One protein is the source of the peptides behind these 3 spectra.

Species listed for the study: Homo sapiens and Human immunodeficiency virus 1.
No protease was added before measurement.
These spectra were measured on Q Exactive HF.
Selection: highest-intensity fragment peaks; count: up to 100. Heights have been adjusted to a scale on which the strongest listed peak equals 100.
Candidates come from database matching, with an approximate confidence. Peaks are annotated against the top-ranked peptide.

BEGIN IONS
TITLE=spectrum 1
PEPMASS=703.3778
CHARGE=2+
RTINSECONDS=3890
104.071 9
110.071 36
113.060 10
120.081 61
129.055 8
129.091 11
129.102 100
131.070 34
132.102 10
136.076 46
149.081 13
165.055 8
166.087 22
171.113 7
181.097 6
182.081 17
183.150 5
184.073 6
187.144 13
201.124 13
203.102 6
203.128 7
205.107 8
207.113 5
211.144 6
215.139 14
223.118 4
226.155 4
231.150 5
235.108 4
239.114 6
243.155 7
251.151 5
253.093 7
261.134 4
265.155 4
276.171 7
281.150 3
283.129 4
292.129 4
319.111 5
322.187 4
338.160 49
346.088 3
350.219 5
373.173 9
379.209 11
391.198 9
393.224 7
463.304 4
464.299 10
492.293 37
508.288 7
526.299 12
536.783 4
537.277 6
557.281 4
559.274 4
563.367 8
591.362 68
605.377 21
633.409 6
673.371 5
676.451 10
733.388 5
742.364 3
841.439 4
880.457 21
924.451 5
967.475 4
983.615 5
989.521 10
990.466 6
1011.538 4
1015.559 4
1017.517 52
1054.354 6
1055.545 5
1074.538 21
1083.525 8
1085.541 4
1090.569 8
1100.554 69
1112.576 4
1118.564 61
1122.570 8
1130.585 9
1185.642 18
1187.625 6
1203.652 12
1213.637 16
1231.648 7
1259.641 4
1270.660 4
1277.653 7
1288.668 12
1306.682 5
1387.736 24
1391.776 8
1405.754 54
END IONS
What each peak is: 110.071 imm H; 120.081 imm F; 276.171 b2; 391.198 b3; 526.299 y5; 557.281 y10-NH3(2+); 673.371 y6; 733.388 b6; 880.457 b7; 989.521 a8; 1015.559 y9; 1017.517 b8; 1090.569 a9; 1100.554 b9-H2O; 1112.576 y10-H2O; 1118.564 b9; 1130.585 y10; 1203.652 a10; 1213.637 b10-H2O; 1231.648 b10; 1259.641 y11-H2O; 1270.660 b11-H2O; 1277.653 y11; 1288.668 b11; 1405.754 p
Best hit: KFDTQLFHTIGV (confidence 0.99)

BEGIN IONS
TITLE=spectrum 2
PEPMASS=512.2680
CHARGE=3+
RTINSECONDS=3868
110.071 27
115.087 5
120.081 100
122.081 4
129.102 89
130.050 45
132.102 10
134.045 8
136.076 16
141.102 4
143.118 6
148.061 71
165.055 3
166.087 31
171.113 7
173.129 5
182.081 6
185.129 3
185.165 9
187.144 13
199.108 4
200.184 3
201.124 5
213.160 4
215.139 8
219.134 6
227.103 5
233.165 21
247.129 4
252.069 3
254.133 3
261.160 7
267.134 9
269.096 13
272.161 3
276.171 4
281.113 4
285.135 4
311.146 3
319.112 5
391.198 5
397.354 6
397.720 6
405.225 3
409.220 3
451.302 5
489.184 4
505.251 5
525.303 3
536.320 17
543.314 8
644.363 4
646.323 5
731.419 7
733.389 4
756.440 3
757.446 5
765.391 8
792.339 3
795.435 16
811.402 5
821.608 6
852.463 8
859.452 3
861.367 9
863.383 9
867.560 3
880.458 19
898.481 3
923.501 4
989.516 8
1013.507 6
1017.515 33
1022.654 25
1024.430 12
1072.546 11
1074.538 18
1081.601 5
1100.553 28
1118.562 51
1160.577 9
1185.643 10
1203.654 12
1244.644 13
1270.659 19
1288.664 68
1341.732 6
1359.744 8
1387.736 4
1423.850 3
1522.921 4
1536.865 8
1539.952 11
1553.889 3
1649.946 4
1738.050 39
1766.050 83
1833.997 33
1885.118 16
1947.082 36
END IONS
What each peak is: 110.071 imm H; 120.081 imm F; 130.050 y1-H2O; 148.061 y1; 247.129 y2; 272.161 internal-TIG; 276.171 b2; 391.198 b3; 409.220 internal-HTIG; 733.389 b6; 852.463 a7; 880.458 b7; 989.516 a8; 1017.515 b8; 1100.553 b9-H2O; 1118.562 b9; 1270.659 b11-H2O; 1288.664 b11; 1359.744 a12; 1387.736 b12
Best hit: KFDTQLFHTIGVE (confidence 0.99)

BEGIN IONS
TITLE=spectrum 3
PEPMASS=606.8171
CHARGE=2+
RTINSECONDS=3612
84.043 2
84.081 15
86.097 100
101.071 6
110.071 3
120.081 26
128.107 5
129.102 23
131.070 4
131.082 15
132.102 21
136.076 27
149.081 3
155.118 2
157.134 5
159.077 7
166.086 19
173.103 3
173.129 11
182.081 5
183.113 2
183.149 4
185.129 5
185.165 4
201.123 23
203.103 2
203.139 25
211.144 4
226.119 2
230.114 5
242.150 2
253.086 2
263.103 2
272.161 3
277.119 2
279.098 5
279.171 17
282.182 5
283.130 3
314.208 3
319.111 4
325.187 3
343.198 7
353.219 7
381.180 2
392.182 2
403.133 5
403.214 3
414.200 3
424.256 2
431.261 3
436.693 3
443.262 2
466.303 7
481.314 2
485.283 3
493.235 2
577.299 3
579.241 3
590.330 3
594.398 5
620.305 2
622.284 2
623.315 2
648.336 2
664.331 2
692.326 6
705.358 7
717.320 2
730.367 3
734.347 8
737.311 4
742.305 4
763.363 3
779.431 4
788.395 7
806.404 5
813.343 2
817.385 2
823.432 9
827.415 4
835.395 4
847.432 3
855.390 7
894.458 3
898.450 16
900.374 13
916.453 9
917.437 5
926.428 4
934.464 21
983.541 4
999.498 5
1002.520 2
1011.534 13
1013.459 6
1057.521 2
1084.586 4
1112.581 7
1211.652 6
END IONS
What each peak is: 84.043 imm Q-NH3; 84.081 imm K-NH3; 86.097 imm L/I; 101.071 imm Q; 120.081 imm F; 166.086 y1; 173.129 a2; 183.113 b2-H2O; 201.123 b2; 279.171 y2; 325.187 internal-TQL-H2O; 343.198 internal-TQL; 443.262 b4; 590.330 b5; 705.358 b6; 788.395 b7-H2O; 806.404 b7; 916.453 b8-H2O; 917.437 b8-NH3; 934.464 b8
Best hit: VTNKFDTQLF (confidence 0.99)

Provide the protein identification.
Ras-related protein Rab-9A (RAB9A, P51151, Homo sapiens).

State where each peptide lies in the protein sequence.
VTNKFDTQLF (28-37), KFDTQLFHTIGV (31-42), KFDTQLFHTIGVE (31-43).

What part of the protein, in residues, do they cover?
8% coverage, from 16 of 201 residues.